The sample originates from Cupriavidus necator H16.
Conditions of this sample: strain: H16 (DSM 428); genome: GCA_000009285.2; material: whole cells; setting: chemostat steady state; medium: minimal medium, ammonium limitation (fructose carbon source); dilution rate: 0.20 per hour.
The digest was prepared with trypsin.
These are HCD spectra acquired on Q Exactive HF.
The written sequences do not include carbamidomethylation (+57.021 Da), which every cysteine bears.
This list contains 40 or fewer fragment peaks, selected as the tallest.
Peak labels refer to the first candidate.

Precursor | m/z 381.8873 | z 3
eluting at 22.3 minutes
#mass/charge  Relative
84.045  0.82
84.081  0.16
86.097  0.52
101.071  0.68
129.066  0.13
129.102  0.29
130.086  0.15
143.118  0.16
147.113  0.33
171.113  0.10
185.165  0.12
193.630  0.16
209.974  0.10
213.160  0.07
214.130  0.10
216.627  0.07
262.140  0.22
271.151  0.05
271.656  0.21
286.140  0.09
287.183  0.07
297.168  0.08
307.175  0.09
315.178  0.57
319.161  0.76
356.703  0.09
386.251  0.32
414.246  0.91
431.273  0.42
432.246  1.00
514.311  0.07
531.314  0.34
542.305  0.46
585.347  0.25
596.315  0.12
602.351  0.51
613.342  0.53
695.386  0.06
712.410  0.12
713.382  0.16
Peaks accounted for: 84.045 [imm. Q-NH3]; 84.081 [imm. K-NH3]; 86.097 [imm. L/I]; 101.071 [imm. Q]; 129.102 [y1-H2O]; 130.086 [y1-NH3]; 143.118 [internal AV-CO]; 147.113 [y1]; 171.113 [internal AV]; 185.165 [internal VL-CO]; 213.160 [internal VL]; 214.130 [b2]; 216.627 [y4 2+]; 262.140 [y2]; 271.656 [b5 2+]; 286.140 [internal LGD]; 287.183 [a3]; 297.168 [b3-H2O]; 307.175 [b6 2+]; 315.178 [b3]; 319.161 [y3]; 386.251 [a4]; 414.246 [b4]; 432.246 [y4]; 514.311 [a5]; 531.314 [y5]; 542.305 [b5]; 585.347 [a6]; 596.315 [b6-NH3]; 602.351 [y6]; 613.342 [b6]; 695.386 [b7-NH3]; 712.410 [b7]; 713.382 [y7-NH3]
Peptide: RGTVQAVLGDK [0.99]
Chemical formula: C48H86N16O16
Calculated monoisotopic mass: 1142.6408 Da
Precursor mass error: -0.6 ppm
Share of listed intensity explained: 92%
Cleavages seen: 9 of 10
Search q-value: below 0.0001
From protein: Large ribosomal subunit protein uL24 (rplX, Q0K630)
Position in protein: 21-31
Protein's organism: Cupriavidus necator
Observed mass: 1142.640 Da
Residues whose order the peaks leave open: R1-G2